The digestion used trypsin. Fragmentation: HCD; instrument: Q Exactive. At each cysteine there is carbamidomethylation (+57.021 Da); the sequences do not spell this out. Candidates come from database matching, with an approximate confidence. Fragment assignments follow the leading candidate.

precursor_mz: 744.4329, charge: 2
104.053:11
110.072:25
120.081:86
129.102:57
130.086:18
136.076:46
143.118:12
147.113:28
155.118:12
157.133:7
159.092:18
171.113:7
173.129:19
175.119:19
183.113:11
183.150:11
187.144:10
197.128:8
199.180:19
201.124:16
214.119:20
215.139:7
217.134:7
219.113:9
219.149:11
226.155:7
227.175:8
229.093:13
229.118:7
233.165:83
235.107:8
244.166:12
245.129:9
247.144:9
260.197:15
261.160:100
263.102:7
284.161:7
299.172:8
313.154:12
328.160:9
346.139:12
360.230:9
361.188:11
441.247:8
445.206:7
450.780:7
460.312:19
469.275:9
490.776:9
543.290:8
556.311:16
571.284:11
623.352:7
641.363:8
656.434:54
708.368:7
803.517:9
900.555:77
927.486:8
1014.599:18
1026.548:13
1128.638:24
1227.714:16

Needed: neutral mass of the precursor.
1486.851 Da, where the mass equals 2 times (m/z − 1.00728).

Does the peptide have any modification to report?
No, none.

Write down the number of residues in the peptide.
It has 13 residues.

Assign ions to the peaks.
- 120.08: imm(F)
- 129.10: y1-H2O
- 130.09: y1-NH3
- 147.11: y1
- 173.13: int. SL-CO
- 183.11: int. SL-H2O
- 197.13: int. PV
- 199.18: int. LL-CO
- 201.12: int. SL
- 214.12: int. VN
- 217.13: int. PF-CO
- 219.15: int. FV-CO
- 227.18: int. LL
- 229.09: int. NN
- 233.17: a2
- 245.13: int. PF
- 247.14: int. FV
- 260.20: y2
- 261.16: b2
- 284.16: int. PVS
- 328.16: int. VNN
- 360.23: b3
- 361.19: int. FVN
- 441.25: int. PFPV
- 450.78: y8++
- 460.31: y4
- 556.31: y10-NH3++
- 571.28: b5-NH3
- 641.36: int. PFPVSL
- 656.43: y6
- 900.56: y8
- 1014.60: y9
- 1128.64: y10
- 1227.71: y11

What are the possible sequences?
1. IFVNNPFPVSLLK, probability 0.99

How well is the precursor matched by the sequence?
The expected m/z is 744.4347, making the error -2.4 ppm.

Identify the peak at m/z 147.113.
Peak m/z 147.113 -> y1: the last residue (K), charge 1+.

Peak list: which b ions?
b2 and b3.

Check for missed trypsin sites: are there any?
Missed cleavages: none.